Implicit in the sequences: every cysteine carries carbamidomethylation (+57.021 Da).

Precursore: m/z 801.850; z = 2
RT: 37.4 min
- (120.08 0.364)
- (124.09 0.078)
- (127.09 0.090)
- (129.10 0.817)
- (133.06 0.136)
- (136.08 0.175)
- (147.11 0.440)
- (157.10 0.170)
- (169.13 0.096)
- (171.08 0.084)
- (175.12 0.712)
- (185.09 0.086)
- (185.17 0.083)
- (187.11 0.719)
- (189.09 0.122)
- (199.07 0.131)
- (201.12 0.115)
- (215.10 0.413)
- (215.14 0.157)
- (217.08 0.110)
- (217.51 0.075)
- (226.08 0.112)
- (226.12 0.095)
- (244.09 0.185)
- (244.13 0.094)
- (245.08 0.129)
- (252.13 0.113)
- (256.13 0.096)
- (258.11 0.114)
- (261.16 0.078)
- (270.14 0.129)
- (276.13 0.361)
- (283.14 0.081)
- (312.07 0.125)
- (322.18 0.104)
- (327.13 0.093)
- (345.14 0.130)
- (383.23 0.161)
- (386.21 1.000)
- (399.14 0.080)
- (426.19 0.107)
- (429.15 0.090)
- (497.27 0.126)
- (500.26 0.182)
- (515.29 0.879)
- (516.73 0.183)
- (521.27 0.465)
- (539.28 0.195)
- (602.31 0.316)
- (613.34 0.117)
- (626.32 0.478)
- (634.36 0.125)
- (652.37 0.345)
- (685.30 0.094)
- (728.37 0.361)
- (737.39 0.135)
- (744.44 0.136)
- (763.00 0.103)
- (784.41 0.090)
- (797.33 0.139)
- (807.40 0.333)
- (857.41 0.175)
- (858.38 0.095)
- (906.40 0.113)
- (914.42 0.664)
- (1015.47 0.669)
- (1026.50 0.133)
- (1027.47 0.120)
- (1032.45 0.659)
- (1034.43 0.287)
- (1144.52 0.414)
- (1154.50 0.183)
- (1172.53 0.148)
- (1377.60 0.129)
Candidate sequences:
1) DVDQ[Deamidated]ETGEDLNPNR	55%
2) DVDQETGEDLNPNR selected as M+1	45%
Deamidation and a 13C precursor both add about 1 Da.
Protein: ATP-dependent RNA helicase DHX8 (DHX8, Q14562) | Organism: Homo sapiens | Precursor neutral mass: 1601.685 Da
Peak identities for the first candidate: 175.12 (y1+), 187.11 (a2+), 215.10 (b2+), 386.21 (y3+), 500.26 (y4+), 613.34 (y5+), 728.37 (y6+), 857.41 (y7+), 914.42 (y8+), 1015.47 (y9+), 1144.52 (y10+)

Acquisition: Species: Homo sapiens. Conditions of this sample: material: cultured cells; medium: RPMI 1640 with 10% fetal calf serum. Proteins were subjected to digestion with trypsin. Precursors were fragmented using HCD.